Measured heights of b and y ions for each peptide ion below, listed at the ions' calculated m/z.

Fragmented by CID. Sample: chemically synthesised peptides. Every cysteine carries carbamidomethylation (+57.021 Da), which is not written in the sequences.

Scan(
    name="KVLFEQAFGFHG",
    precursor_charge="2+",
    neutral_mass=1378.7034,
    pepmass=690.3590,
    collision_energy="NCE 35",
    mz=np.array([213.098, 228.171, 341.255, 360.167, 382.180, 417.188, 488.323, 520.235, 564.257, 576.777, 584.313, 617.366, 626.311, 635.294, 652.843, 745.424, 763.352, 816.461, 892.395, 963.530, 1020.551, 1039.463, 1152.547, 1167.620, 1251.616]),
    i=np.array([15, 5, 10, 6, 3, 22, 11, 3, 29, 2, 2, 21, 7, 32, 100, 16, 23, 16, 48, 24, 11, 64, 83, 58, 33]),
    annotation=["y2+", "b2+", "b3+", "y3+", "y7++", "y4+", "b4+", "y9++", "y5+", "y10++", "b10++", "b5+", "y11++", "y6+", "b11++", "b6+", "y7+", "b7+", "y8+", "b8+", "b9+", "y9+", "y10+", "b10+", "y11+"]
)

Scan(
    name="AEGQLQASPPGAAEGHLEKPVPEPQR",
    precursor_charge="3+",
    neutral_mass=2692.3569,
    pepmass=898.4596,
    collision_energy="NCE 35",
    mz=np.array([386.167, 400.230, 499.251, 626.326, 627.310, 693.878, 698.347, 725.394, 751.355, 785.379, 793.918, 807.897, 822.447, 857.947, 872.418, 882.432, 950.542, 955.000, 979.484, 998.516, 1034.035, 1036.506, 1079.584, 1098.064, 1107.543, 1147.574, 1154.606, 1178.580, 1192.668, 1247.146, 1307.623, 1386.749]),
    i=np.array([2, 2, 6, 6, 8, 4, 8, 2, 3, 9, 6, 3, 8, 5, 3, 3, 3, 100, 2, 55, 49, 2, 2, 32, 2, 1, 19, 1, 1, 3, 1, 1]),
    annotation=["b4+", "y3+", "b5+", "y5+", "b6+", "y12++", "b7+", "y6+", "b16++", "b8+", "y14++", "b17++", "y7+", "y16++", "b18++", "b9+", "y8+", "y18++", "b10+", "y19++", "y20++", "b11+", "y9+", "y21++", "b12+", "b23++", "y22++", "b13+", "y10+", "y24++", "b14+", "y12+"]
)

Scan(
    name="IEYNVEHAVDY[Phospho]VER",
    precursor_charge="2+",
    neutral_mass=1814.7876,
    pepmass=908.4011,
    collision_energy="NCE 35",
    mz=np.array([304.162, 403.230, 406.197, 443.209, 466.200, 478.727, 520.240, 528.261, 534.729, 585.775, 599.250, 619.309, 646.260, 648.785, 705.806, 707.290, 748.351, 761.287, 787.338, 821.345, 851.859, 860.355, 885.410, 931.392, 956.447, 1055.516, 1068.451, 1170.543, 1197.494, 1296.562, 1410.605, 1413.572, 1512.641, 1573.668, 1641.683]),
    i=np.array([3, 9, 2, 1, 1, 2, 4, 1, 5, 3, 3, 9, 78, 7, 18, 2, 6, 31, 100, 2, 12, 44, 32, 55, 21, 18, 73, 67, 23, 17, 5, 6, 5, 3, 10]),
    annotation=["y2+", "y3+", "b3+", "b7++", "y7++", "b8++", "b4+", "b9++", "y8++", "b10++", "y9++", "b5+", "y4+", "y10++", "y11++", "b11++", "b6+", "y5+", "y12++", "b13++", "y13++", "y6+", "b7+", "y7+", "b8+", "b9+", "y8+", "b10+", "y9+", "y10+", "y11+", "b11+", "b12+", "y12+", "b13+"]
)

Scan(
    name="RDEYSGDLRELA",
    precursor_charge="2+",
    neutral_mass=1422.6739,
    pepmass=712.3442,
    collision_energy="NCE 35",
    mz=np.array([272.135, 401.178, 488.283, 512.259, 546.757, 564.241, 601.367, 611.278, 634.294, 651.273, 667.820, 773.415, 823.322, 860.447, 936.406, 1023.511, 1152.553, 1267.580]),
    i=np.array([4, 5, 2, 2, 6, 2, 100, 14, 3, 4, 32, 2, 96, 2, 3, 7, 5, 2]),
    annotation=["b2+", "b3+", "y4+", "y9++", "b9++", "b4+", "y5+", "b10++", "y11++", "b5+", "b11++", "y7+", "b7+", "y8+", "b8+", "y9+", "y10+", "y11+"]
)

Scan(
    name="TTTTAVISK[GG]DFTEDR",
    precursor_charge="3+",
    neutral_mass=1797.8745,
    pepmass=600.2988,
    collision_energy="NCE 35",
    mz=np.array([175.119, 203.103, 260.622, 290.146, 419.188, 476.235, 509.282, 512.738, 520.236, 556.254, 566.796, 575.304, 612.796, 640.330, 662.331, 667.305, 688.388, 690.854, 697.849, 748.373, 775.420, 782.332, 798.897, 812.889, 849.421, 1111.501]),
    i=np.array([3, 9, 1, 4, 4, 2, 1, 7, 9, 21, 4, 5, 16, 2, 22, 6, 3, 1, 18, 17, 2, 9, 100, 1, 5, 1]),
    annotation=["y1+", "b2+", "y4++", "y2+", "y3+", "b5+", "b9++", "y7++", "y4+", "y8++", "b10++", "b6+", "y9++", "b11++", "y10++", "y5+", "b7+", "b12++", "y11++", "y12++", "b8+", "y6+", "y13++", "b14++", "y14++", "y8+"]
)

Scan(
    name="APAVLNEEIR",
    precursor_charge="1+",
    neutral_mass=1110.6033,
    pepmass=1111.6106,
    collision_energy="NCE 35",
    mz=np.array([339.203, 417.246, 452.287, 546.288, 566.330, 660.331, 695.372, 773.415, 824.415, 872.484, 937.499, 943.521, 1040.573]),
    i=np.array([3, 17, 8, 8, 6, 10, 13, 12, 22, 24, 19, 100, 8]),
    annotation=["b4+", "y3+", "b5+", "y4+", "b6+", "y5+", "b7+", "y6+", "b8+", "y7+", "b9+", "y8+", "y9+"]
)